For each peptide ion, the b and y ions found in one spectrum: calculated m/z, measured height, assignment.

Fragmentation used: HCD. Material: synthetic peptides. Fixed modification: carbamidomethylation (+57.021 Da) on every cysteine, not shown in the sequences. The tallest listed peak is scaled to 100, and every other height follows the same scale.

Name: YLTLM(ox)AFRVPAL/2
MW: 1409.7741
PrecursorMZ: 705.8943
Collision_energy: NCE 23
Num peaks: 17
132.1019 7 y_1
277.1547 30 b_2
300.1918 100 y_3
378.2024 13 b_3
399.2602 20 y_4
555.3613 15 y_5
556.3021 18 b_9(2+)
567.8206 30 y_10(2+)
604.8284 14 b_10(2+)
640.3470 55 b_11(2+)
702.4297 11 y_6
773.4669 23 y_7
920.5023 31 y_8
1012.5284 23 b_8
1033.5863 16 y_9
1111.5969 74 b_9
1134.6340 29 y_10

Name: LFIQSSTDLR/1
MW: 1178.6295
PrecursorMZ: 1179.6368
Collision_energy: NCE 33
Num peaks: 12
175.1190 21 y_1
261.1598 19 b_2
288.2030 100 y_2
374.2438 6 b_3
403.2299 3 y_3
502.3024 3 b_4
589.3344 2 b_5
591.3097 3 y_5
678.3417 3 y_6
806.4003 1 y_7
892.4411 2 b_8
919.4843 1 y_8

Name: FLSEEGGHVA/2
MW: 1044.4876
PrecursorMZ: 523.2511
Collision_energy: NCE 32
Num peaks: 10
189.1234 3 y_2
261.1598 33 b_2
326.1823 11 y_3
348.1918 5 b_3
383.2037 3 y_4
440.2252 16 y_5
698.3104 12 y_7
785.3424 100 y_8
857.3788 2 b_8
898.4265 13 y_9

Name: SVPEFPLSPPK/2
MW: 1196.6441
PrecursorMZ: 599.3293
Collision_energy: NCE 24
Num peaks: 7
187.1077 3 b_2
341.2183 2 y_3
506.2791 100 y_9(2+)
638.3872 3 y_6
785.4556 4 y_7
914.4982 1 y_8
1011.5510 11 y_9

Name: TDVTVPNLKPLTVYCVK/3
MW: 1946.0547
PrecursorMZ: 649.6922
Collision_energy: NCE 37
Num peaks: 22
136.0755 12 immonium Y
147.1128 12 y_1
217.0819 100 b_2
246.1812 11 y_2
316.1503 23 b_3
406.2119 25 y_3
417.1980 12 b_4
490.2677 3 y_8(2+)
554.3152 3 y_9(2+)
569.2752 31 y_4
667.8787 3 y_11(2+)
668.3436 9 y_5
716.4050 26 y_12(2+)
765.9393 2 y_13(2+)
769.3913 15 y_6
816.4631 2 y_14(2+)
882.4753 6 y_7
979.5281 93 y_8
1107.6230 14 y_9
1220.7072 5 y_10
1334.7501 2 y_11
1431.8029 9 y_12

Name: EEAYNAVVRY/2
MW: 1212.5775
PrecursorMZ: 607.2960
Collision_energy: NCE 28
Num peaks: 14
182.0812 4 y_1
259.0925 27 b_2
330.1296 19 b_3
338.1823 27 y_2
437.2507 39 y_3
442.7349 3 y_7(2+)
493.1929 1 b_4
536.3191 45 y_4
607.3562 63 y_5
678.2729 2 b_6
721.3992 100 y_6
884.4625 50 y_7
955.4996 61 y_8
1084.5422 2 y_9

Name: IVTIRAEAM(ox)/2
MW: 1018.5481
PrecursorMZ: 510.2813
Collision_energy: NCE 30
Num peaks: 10
166.0532 10 y_1
213.1598 49 b_2
237.0903 6 y_2
314.2074 4 b_3
593.2712 5 y_5
706.3552 8 y_6
783.4723 7 b_7
807.4029 100 y_7
854.5094 4 b_8
906.4713 12 y_8

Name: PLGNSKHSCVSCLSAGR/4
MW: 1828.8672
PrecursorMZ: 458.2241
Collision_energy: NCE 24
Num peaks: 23
175.1190 3 y_1
195.6084 6 y_4(2+)
211.1441 4 b_2
232.1404 10 y_2
252.1505 3 y_5(2+)
303.1775 29 y_3
332.1658 2 y_6(2+)
360.8467 2 b_10(3+)
389.8574 5 b_11(3+)
390.2096 100 y_4
443.2009 11 b_12(3+)
480.8956 2 b_13(3+)
491.2322 3 b_9(2+)
503.2936 24 y_5
509.9063 8 b_14(3+)
540.5841 2 y_15(3+)
540.7664 7 b_10(2+)
578.2787 2 y_16(3+)
584.2824 14 b_11(2+)
663.3243 8 y_6
664.2977 51 b_12(2+)
720.8398 7 b_13(2+)
750.3563 3 y_7

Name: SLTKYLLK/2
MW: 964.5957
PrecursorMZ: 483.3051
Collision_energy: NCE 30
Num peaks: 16
147.1128 40 y_1
201.1234 37 b_2
260.1969 15 y_2
302.1711 6 b_3
332.7232 2 y_5(2+)
373.2809 9 y_3
383.2471 27 y_6(2+)
430.2660 3 b_4
439.7891 17 y_7(2+)
536.3442 25 y_4
593.3293 9 b_5
664.4392 23 y_5
706.4134 20 b_6
765.4869 100 y_6
819.4974 9 b_7
878.5710 2 y_7

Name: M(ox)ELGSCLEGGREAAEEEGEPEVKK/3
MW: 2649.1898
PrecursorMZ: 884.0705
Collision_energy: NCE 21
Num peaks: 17
147.1128 10 y_1
277.0853 70 b_2
390.1693 70 b_3
600.3715 30 y_5
703.8056 10 b_13(2+)
786.4356 30 y_7
803.8455 20 b_15(2+)
857.9158 40 y_16(2+)
868.3667 20 b_16(2+)
915.4782 10 y_8
922.4371 20 y_17(2+)
932.8880 20 b_17(2+)
978.9791 10 y_18(2+)
1025.9200 30 b_19(2+)
1058.9944 20 y_19(2+)
1131.0211 100 y_21(2+)
1187.5632 50 y_22(2+)

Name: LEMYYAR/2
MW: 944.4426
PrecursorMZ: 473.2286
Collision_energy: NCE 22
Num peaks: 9
175.1190 2 y_1
243.1339 60 b_2
246.1561 3 y_2
352.1653 8 y_5(2+)
374.1744 5 b_3
409.2194 11 y_3
572.2827 26 y_4
703.3232 100 y_5
832.3658 19 y_6